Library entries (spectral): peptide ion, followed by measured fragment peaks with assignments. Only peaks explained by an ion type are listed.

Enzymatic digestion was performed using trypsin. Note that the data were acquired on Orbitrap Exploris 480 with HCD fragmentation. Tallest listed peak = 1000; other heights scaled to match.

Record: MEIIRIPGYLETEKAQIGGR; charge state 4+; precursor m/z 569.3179
'672.058': 1000 (y18+++)
'601.343': 825 (y6)
'104.054': 746 (M immonium)
'715.072': 663 (y19+++)
'233.097': 542 (a2)
'261.091': 518 (b2)
'480.270': 433 (y9++)
'634.357': 397 (y17+++)
'136.077': 316 (Y immonium)
'530.308': 274 (y5)
'215.140': 247 (int. EI-CO)
'544.795': 244 (y10++)
'729.441': 234 (y7)
'365.227': 197 (y7++)
'402.248': 191 (y4)
'535.788': 184 (y10-H2O++)
'289.165': 181 (y3)
'959.536': 161 (y9)
'1088.570': 157 (y10)
'942.543': 155 (y17-NH3++)
'858.487': 150 (y8)
'102.056': 142 (E immonium)
'759.903': 118 (y14++)
'596.665': 114 (y16+++)
'643.362': 112 (b5)
'175.121': 107 (y1)
'756.446': 104 (b6)
'243.134': 92 (int. EI)
Match probability: 0.99

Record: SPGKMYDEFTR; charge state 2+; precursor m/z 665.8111
'961.413': 1000 (y7)
'830.373': 673 (y6)
'622.296': 508 (y10++)
'1146.530': 477 (y9)
'157.098': 353 (a2)
'573.771': 200 (y9++)
'185.093': 192 (b2)
'545.258': 177 (y8++)
'175.120': 177 (y1)
'1089.509': 163 (y8)
'283.179': 160 (int. PGK)
'501.249': 144 (b5)
'370.211': 140 (b4)
'656.810': 132 (prec-H2O++)
'136.076': 103 (Y immonium)
'242.116': 89 (b3)
'483.245': 78 (b5-H2O)
Match probability: 0.99

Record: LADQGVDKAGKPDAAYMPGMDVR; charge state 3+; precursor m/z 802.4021
'674.333': 1000 (y6)
'274.189': 576 (y2)
'805.371': 374 (y7)
'968.442': 346 (y8)
'1322.597': 260 (y12)
'1111.520': 222 (y10 isotope)
'989.485': 214 (y19++)
'1110.519': 165 (y10)
'1039.480': 163 (y9)
'661.799': 160 (y12++)
'185.130': 158 (b2)
'157.134': 145 (a2)
'1083.581': 129 (b11)
'300.157': 114 (b3)
'853.926': 105 (y16++)
'741.019': 105 (y21+++)
'911.447': 102 (y17++)
'401.151': 101 (int. PGMD)
'337.670': 99 (y6++)
'284.125': 97 (int. PDA)
'244.095': 91 (int. DQ)
'648.333': 91 (b13++)
'355.164': 83 (int. PDAA)
'1066.500': 81 (b21++)
'764.703': 75 (y22+++)
'898.466': 72 (b9)
'213.089': 69 (int. PD)
'1045.004': 68 (y20-NH3++)
'175.121': 65 (y1)
'518.228': 65 (int. PDAAY)
'866.424': 57 (b17++)
'584.310': 54 (b6)
'955.495': 54 (b10)
'485.239': 54 (b5)
'1053.514': 50 (y20++)
'301.115': 48 (int. DQG)
'428.217': 48 (b4)
'1225.535': 47 (y11)
'649.273': 45 (int. PDAAYM)
'699.335': 43 (b7)
'702.681': 40 (y20+++)
'789.877': 40 (y15++)
'577.279': 39 (y5)
'719.369': 39 (b15++)
'960.983': 37 (y18++)
Match probability: 0.90

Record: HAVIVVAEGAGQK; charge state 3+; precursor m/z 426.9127
'520.328': 1000 (b5)
'129.103': 835 (y1-H2O)
'660.334': 732 (y7)
'421.258': 682 (b4)
'460.254': 642 (y5)
'589.294': 397 (y6)
'110.072': 316 (H immonium)
'209.105': 282 (b2)
'619.390': 229 (b6)
'308.174': 215 (b3)
'147.114': 167 (y1)
'102.056': 144 (E immonium)
'332.194': 142 (y3)
'759.403': 133 (y8)
'571.290': 120 (y6-H2O)
'492.331': 108 (a5)
'101.072': 98 (Q immonium)
'329.148': 76 (int. AEGA)
'275.173': 75 (y2)
Match probability: 0.99

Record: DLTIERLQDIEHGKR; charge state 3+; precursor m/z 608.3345
'798.443': 1000 (y13++ isotope)
'797.941': 906 (y13++)
'201.124': 783 (a2)
'747.417': 369 (y12++)
'690.875': 241 (y11++)
'229.120': 200 (b2)
'532.296': 177 (y13+++)
'626.345': 172 (y5)
'175.120': 172 (y1)
'215.140': 144 (int. LT)
'497.297': 142 (y4)
'110.072': 111 (H immonium)
'602.332': 110 (prec-H2O+++)
'569.989': 99 (y14+++)
'789.428': 90 (y13-NH3++)
'739.423': 89 (y6)
'1084.562': 88 (b9)
'370.216': 81 (y6++)
'330.168': 80 (b3)
'360.238': 70 (y3)
'249.152': 69 (y4++)
'788.936': 57 (y13-H2O++)
'312.156': 54 (b3-H2O)
'187.145': 54 (int. LT-CO)
'102.056': 49 (E immonium)
'197.130': 43 (int. LT-H2O)
'617.351': 42 (y10-H2O++)
'599.336': 41 (b10++)
Match probability: 0.99